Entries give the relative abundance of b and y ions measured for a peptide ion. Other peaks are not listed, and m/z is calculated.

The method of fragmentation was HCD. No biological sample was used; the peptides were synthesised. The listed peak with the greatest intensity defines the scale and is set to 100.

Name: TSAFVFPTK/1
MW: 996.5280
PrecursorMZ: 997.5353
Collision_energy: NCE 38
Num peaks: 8
147.113 28 y1
189.087 12 b2
248.160 50 y2
260.124 84 b3
345.213 100 y3
407.193 41 b4
492.282 35 y4
506.261 8 b5

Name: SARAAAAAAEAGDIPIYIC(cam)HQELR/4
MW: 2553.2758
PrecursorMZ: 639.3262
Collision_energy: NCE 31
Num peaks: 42
175.119 5 y1
288.203 9 y2
300.167 5 b7^2
315.178 1 b3
335.685 24 b8^2
371.204 15 b9^2
386.215 3 b4
417.246 2 y3
421.701 3 y6^2
435.725 15 b10^2
443.564 4 y10^3
457.252 3 b5
471.244 3 b11^2
478.243 1 y7^2
528.289 11 b6
545.304 7 y4
557.268 2 b13^2
559.774 20 y8^2
562.287 1 y14^3
599.326 39 b7
616.316 7 y9^2
664.843 100 y10^2
670.363 73 b8
682.363 10 y5
721.385 16 y11^2
741.400 47 b9
778.898 5 y12^2
799.409 3 y22^3
800.410 2 b17^2
807.409 21 y13^2
842.394 27 y6
842.927 14 y14^2
870.443 18 b10
907.449 4 y15^2
955.478 19 y7
998.501 1 b12
1014.004 1 y18^2
1113.528 9 b13
1118.541 26 y8
1120.560 6 y21^2
1231.625 5 y9
1328.678 29 y10

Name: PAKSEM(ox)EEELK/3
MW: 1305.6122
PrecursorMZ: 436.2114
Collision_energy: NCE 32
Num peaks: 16
147.113 100 y1
169.097 21 b2
260.197 64 y2
297.192 14 b3
389.239 11 y3
395.176 17 b7^2
459.697 23 b8^2
513.267 9 b5
518.282 19 y4
524.219 22 b9^2
569.768 19 y9^2
580.761 10 b10^2
605.287 49 y10^2
647.325 27 y5
1010.435 27 y8
1047.430 11 b9